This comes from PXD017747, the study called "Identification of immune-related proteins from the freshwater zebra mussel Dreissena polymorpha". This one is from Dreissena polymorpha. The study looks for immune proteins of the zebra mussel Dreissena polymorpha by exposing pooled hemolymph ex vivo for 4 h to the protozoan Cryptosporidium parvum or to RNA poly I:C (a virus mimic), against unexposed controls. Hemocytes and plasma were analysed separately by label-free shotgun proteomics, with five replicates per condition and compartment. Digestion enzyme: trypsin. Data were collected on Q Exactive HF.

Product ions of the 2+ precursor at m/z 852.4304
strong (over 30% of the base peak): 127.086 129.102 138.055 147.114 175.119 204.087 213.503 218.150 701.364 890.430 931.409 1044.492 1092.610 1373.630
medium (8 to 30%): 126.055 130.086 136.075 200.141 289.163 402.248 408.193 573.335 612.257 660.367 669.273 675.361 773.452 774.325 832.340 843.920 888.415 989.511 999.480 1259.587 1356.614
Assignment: ISC[Carbamidomethyl]NHGYVLSGANIAK
Certainty: almost certain, 99%
Runners-up: none
Modifications: carbamidomethylation on C3
Mass error: +0.1 ppm
Precursor neutral mass: 1702.846 Da
Specificity: one end was not made by the enzyme
Residues the ladder does not order: I1-H5, G11-A12
Marked peaks: 129.102 -> y1-18 | 130.086 -> y1-17 | 136.075 -> immonium Y | 147.114 -> y1 | 200.141 -> y2-18 | 218.150 -> y2 | 573.335 -> y6 | 612.257 -> b5 | 660.367 -> y7 | 669.273 -> b6 | 773.452 -> y8 | 832.340 -> b7 | 843.920 -> precursor-17(2+) | 931.409 -> b8 | 1044.492 -> b9 | 1092.610 -> y11 | 1259.587 -> b12 | 1356.614 -> b13-17 | 1373.630 -> b13